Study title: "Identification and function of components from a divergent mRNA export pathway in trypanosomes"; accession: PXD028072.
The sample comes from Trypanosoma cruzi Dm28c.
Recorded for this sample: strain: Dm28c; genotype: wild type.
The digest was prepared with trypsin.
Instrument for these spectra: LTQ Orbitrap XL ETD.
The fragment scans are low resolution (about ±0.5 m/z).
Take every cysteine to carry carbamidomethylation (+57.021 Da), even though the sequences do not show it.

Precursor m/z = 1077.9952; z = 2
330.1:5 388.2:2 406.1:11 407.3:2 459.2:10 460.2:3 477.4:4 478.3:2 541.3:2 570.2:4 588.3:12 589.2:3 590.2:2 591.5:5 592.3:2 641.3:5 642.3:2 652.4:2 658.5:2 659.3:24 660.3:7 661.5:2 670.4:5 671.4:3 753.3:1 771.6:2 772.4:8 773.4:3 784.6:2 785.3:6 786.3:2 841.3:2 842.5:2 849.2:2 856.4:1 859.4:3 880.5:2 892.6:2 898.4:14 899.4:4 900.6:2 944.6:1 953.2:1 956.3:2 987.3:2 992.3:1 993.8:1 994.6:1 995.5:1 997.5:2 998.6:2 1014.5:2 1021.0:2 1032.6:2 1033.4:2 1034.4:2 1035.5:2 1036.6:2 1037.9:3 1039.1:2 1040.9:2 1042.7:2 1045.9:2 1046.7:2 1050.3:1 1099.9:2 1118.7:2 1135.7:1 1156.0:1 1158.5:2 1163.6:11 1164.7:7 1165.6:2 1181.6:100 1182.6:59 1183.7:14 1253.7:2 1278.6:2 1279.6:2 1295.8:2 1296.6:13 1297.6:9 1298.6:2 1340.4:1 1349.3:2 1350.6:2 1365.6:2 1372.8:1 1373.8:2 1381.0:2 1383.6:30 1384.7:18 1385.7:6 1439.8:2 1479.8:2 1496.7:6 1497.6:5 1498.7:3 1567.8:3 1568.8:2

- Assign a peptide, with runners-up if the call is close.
  [Gln->pyro-Glu]-QAFEEALSDPSVLDEEQHK
Assignment confidence: very high

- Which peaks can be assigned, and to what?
  1181.6  y10
1182.6  y10+i
1383.6  y12
659.3  b6
1384.7  y12+i
898.4  y7
1296.6  y11
588.3  b5
1163.6  y10-H2O
459.2  b4
1297.6  y11+i
772.4  b7
660.3  b6+i
1164.7  y10-H2O+i
785.3  y6
1496.7  y13
1497.6  y13+i
670.4  y5
330.1  b3
641.3  b6-H2O
591.5  y10²⁺
570.2  b5-H2O
899.4  y7+i
1567.8  y14
460.2  b4+i
589.2  b5+i
671.4  y5+i
859.4  b8
773.4  b7+i
1568.8  y14+i
997.5  y8
652.4  y5-H2O
786.3  y6+i
956.3  b9-H2O
541.3  y4

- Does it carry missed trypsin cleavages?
  Count: 0.

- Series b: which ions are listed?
  b3, b4, b5, b6, b7 and b8.

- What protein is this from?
  14-3-3 protein (TCDM_00612, V5C116), residues 199 to 217.

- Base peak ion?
  m/z 1181.6 represents y10, namely the last 10 residues (PSVLDEEQHK), charge 1+.